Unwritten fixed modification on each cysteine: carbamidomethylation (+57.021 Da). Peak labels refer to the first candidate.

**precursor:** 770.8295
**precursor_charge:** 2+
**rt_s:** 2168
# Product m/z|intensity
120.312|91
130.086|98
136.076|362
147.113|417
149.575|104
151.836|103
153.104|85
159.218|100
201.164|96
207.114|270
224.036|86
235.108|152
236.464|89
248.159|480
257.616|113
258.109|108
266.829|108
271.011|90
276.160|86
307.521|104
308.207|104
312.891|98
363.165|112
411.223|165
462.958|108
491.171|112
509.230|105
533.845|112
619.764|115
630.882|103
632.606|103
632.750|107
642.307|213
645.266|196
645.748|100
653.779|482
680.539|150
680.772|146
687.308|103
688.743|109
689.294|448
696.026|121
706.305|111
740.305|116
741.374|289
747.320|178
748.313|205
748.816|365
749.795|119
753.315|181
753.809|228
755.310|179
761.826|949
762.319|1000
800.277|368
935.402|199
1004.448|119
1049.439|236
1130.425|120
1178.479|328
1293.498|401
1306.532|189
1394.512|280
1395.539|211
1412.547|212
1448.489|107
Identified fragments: 147.113 [y1 +K] | 248.159 [y2 +T] | 411.223 [y3 +Y] | 642.307 [y6 +GSS] | 741.374 [y7 +V] | 935.402 [y9 +GD(na)] | 1049.439 [y10 +N] | 1178.479 [y11 +E] | 1306.532 [y12 +Q] | 653.779 [y12(2+)] | 689.294 [y13(2+) +A] | 235.108 [b2 +YA] | 363.165 [b3 +Q] | 800.277 [b7] | 1130.425 [b11] | 1293.498 [b12 +Y] | 130.086 [y1-NH3] | 680.772 [y13-NH3(2+)] | 645.266 [b6-H2O] | 207.114 [a2] | 761.826 [parent-H2O(2+)] | 762.319 [parent-NH3(2+)] | 258.109 [int. QE] | 136.076 [imm. Y]
Best hit: YAQENGDVGSSYTK plus a sodium ion in place of a proton (+21.982 Da), site not determined (0.90)
Measured neutral mass: 1539.644 Da

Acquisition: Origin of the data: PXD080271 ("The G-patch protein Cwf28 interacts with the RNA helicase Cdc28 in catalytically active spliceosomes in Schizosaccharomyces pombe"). Sample origin: Schizosaccharomyces pombe. Conditions of this sample: strain: h- cwf28-TAP::KanMX4; genotype: Cwf28 C-terminally TAP-tagged; material: tandem affinity purification eluate from cells; treatment: bait: Cwf28-TAP; medium: YE + 5S, 32 °C; extract: tandem affinity purification, tryptic digest. enzyme=trypsin. Note that the data were acquired on LTQ Orbitrap Elite with HCD fragmentation.